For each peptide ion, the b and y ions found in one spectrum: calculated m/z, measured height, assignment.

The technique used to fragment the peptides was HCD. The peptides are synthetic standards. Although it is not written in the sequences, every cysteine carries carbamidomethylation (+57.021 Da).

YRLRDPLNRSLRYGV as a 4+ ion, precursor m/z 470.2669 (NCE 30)
picco 118.086 int. 23 (y1)
picco 175.108 int. 19 (y2)
picco 295.182 int. 49 (b4 2+)
picco 304.182 int. 30 (y5 2+)
picco 320.172 int. 18 (b2)
picco 338.171 int. 6 (y3)
picco 352.696 int. 999 (b5 2+)
picco 392.228 int. 20 (y10 3+)
picco 395.560 int. 42 (b9 3+)
picco 401.222 int. 12 (b6 2+)
picco 424.570 int. 6 (b10 3+)
picco 425.748 int. 8 (y7 2+)
picco 433.256 int. 7 (b3)
picco 457.764 int. 28 (b7 2+)
picco 462.265 int. 24 (b11 3+)
picco 482.604 int. 5 (y12 3+)
picco 482.770 int. 37 (y8 2+)
picco 494.272 int. 16 (y4)
picco 514.299 int. 6 (b12 3+)
picco 514.785 int. 16 (b8 2+)
picco 520.299 int. 38 (y13 3+)
picco 539.312 int. 48 (y9 2+)
picco 572.332 int. 13 (y14 3+)
picco 587.838 int. 863 (y10 2+)
picco 607.356 int. 46 (y5)
picco 636.352 int. 14 (b10 2+)
picco 645.352 int. 29 (y11 2+)
picco 694.388 int. 36 (y6)

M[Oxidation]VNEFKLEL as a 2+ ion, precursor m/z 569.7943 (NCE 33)
picco 132.102 int. 618 (y1)
picco 247.111 int. 802 (b2)
picco 261.145 int. 165 (y2)
picco 361.154 int. 396 (b3)
picco 374.229 int. 108 (y3)
picco 490.197 int. 430 (b4)
picco 502.324 int. 655 (y4)
picco 637.265 int. 382 (b5)
picco 649.392 int. 555 (y5)
picco 778.435 int. 222 (y6)
picco 878.444 int. 335 (b7)
picco 892.477 int. 999 (y7)
picco 991.546 int. 164 (y8)
picco 1007.487 int. 226 (b8)

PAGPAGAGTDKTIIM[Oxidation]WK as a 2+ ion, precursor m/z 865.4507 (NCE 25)
picco 333.192 int. 331 (y2)
picco 394.208 int. 165 (b5)
picco 451.230 int. 140 (b6)
picco 480.228 int. 380 (y3)
picco 522.267 int. 444 (b7)
picco 593.312 int. 141 (y4)
picco 752.895 int. 406 (y14 2+)
picco 781.406 int. 999 (y15 2+)
picco 792.398 int. 151 (b16 2+)
picco 795.363 int. 366 (b10)
picco 816.924 int. 387 (y16 2+)
picco 935.538 int. 173 (y7)
picco 1137.590 int. 187 (b13)
picco 1250.674 int. 290 (b14)

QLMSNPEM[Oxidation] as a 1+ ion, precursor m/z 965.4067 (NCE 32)
picco 166.053 int. 101 (y1)
picco 242.150 int. 111 (b2)
picco 295.096 int. 81 (y2)
picco 373.190 int. 80 (b3)
picco 392.149 int. 999 (y3)
picco 460.222 int. 24 (b4)
picco 506.192 int. 98 (y4)
picco 574.265 int. 33 (b5)
picco 593.224 int. 14 (y5)